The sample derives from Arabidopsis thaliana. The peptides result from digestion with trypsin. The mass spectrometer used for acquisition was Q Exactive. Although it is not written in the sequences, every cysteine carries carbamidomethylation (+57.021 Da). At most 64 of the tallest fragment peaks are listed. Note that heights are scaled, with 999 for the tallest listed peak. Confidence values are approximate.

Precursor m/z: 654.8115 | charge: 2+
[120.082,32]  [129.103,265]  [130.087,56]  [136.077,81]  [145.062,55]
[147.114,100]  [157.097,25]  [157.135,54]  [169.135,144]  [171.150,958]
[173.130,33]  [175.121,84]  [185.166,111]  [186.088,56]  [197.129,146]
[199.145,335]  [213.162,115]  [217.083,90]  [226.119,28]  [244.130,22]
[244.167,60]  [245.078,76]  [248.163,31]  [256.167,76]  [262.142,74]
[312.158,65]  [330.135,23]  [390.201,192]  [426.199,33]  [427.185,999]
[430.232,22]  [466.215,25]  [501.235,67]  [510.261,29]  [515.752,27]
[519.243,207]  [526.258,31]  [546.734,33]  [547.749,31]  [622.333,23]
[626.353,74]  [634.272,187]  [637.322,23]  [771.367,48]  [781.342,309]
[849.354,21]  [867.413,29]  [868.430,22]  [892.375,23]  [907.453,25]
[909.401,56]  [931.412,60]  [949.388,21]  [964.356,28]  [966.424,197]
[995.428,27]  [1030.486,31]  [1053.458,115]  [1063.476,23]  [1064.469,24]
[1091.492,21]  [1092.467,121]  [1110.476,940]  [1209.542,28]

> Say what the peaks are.
y1 = 147.11, y2 = 262.14, y4 = 390.20, y5 = 519.24, y6 = 634.27, y7 = 781.34, y8 = 909.40, y9 = 966.42, y10 = 1053.46, y11 = 1110.48, y12 = 1209.54, b2 = 199.15, b3 = 256.17, y1-18 = 129.10, y1-17 = 130.09, y2-18 = 244.13, y5-18 = 501.24, y8-17 = 892.38, y9-17 = 949.39, y11-18 = 1092.47, y11-18^2 = 546.73, a2 = 171.15, int GS = 145.06, int VG = 157.10, int GQ = 186.09, int DE-28 = 217.08, int DE = 245.08, Imm-F = 120.08

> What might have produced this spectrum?
VVGSGQFDEGADK
Estimated probability: 0.99
Could also be: n/a

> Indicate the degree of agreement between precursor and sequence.
The calculated m/z comes out at 654.8070, for an error of +6.9 ppm.

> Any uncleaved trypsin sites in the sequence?
None present.

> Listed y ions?
y1, y2, y4, y5, y6, y7, y8, y9, y10, y11 and y12.

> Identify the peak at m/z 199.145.
The peak at m/z 199.145 comes from b2, that is, the first 2 residues (VV), charge 1+.